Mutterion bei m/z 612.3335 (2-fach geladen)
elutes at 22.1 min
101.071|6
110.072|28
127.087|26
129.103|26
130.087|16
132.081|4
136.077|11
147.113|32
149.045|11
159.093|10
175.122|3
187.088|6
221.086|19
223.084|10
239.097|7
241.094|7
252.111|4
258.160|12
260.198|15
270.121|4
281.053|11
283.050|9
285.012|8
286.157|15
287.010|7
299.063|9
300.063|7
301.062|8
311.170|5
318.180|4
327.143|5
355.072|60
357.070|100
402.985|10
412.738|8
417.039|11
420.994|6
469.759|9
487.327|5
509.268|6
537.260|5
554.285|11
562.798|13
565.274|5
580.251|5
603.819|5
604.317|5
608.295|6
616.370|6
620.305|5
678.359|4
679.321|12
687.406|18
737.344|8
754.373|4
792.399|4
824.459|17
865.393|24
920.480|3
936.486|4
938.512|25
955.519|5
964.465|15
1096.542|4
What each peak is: 101.071 (immonium Q); 110.072 (immonium H); 129.103 (y1-H2O); 130.087 (y1-NH3); 147.113 (y1); 159.093 (immonium W); 258.160 (a2); 260.198 (y2); 286.157 (b2); 412.738 (y7^2); 469.759 (y8^2); 487.327 (y4); 509.268 (a4); 537.260 (b4); 554.285 (y9-NH3^2); 562.798 (y9^2); 603.819 (p-NH3^2); 604.317 (p-NH3^2 13C); 608.295 (b5); 616.370 (y5); 687.406 (y6); 737.344 (b6); 824.459 (y7); 865.393 (b7); 938.512 (y8); 964.465 (b8)
Putative peptide: VWNHAEQVLK
P(correct): 99%
PTMs: none
Calculated monoisotopic mass: 1222.6459 Da
Precursor error: +5.4 ppm
Bonds covered: 9 of 9
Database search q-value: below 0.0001
Protein: Threonine--tRNA ligase, mitochondrial (MST1, P07236)
Position in protein: 241-250
Observed mass: 1222.652 Da

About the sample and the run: Sampled organism(s): Saccharomyces cerevisiae. Percoll-gradient purified mitochondria from YPGlyA-grown cells, guanidine lysis, acetone precipitation, tryptic digestion; Evosep One with Orbitrap Exploris 480, DDA positive mode; searches include phosphoadenosine (HKSTY) and phosphorylation variable modifications. Recorded for this sample: material: mitochondria; genotype: fmp40 deletion; method: Orbitrap Exploris 480, DDA positive mode. Proteolytic enzyme: trypsin. Spectra were acquired by HCD fragmentation.